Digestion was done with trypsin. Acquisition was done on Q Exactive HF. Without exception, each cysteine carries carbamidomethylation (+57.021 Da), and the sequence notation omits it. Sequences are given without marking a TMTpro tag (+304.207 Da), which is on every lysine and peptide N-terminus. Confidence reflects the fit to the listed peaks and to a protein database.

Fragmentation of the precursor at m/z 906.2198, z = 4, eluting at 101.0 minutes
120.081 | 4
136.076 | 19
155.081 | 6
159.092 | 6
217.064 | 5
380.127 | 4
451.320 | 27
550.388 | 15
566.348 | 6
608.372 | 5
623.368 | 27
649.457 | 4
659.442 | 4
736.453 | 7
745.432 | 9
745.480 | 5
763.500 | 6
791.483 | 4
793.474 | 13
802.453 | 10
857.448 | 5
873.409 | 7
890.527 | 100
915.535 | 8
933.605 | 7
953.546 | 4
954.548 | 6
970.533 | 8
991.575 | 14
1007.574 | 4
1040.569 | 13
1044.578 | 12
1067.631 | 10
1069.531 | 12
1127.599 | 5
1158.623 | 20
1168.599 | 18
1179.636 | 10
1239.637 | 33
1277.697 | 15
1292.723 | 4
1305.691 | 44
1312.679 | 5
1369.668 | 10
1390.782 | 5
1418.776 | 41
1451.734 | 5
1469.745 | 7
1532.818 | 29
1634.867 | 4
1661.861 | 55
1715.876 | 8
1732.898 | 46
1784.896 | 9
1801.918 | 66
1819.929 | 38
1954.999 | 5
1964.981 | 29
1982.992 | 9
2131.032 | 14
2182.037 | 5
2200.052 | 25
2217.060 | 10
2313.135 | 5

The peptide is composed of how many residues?
It has 28 residues.

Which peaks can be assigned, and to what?
mz,ion
120.081,immonium F
136.076,immonium Y
155.081,internal PG
451.320,y1
566.348,y2
608.372,b3
623.368,y3
736.453,y4
745.432,b4
793.474,y5
802.453,b5
890.527,y6
915.535,b6
991.575,y7
1044.578,b7
1158.623,b8
1179.636,y9
1277.697,a9
1292.723,y10
1305.691,b9
1390.782,a10
1418.776,b10
1532.818,b11
1661.861,b12
1715.876,b13-NH3
1732.898,b13
1801.918,b14-H2O
1819.929,b14
1954.999,a15
1964.981,b15-H2O
1982.992,b15
2200.052,b17-NH3
2217.060,b17
2313.135,b18-NH3

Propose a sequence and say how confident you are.
GVFHGIENFINEASYM[Oxidation]SILGMTPGLGDK (0.99)

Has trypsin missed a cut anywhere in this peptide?
None present.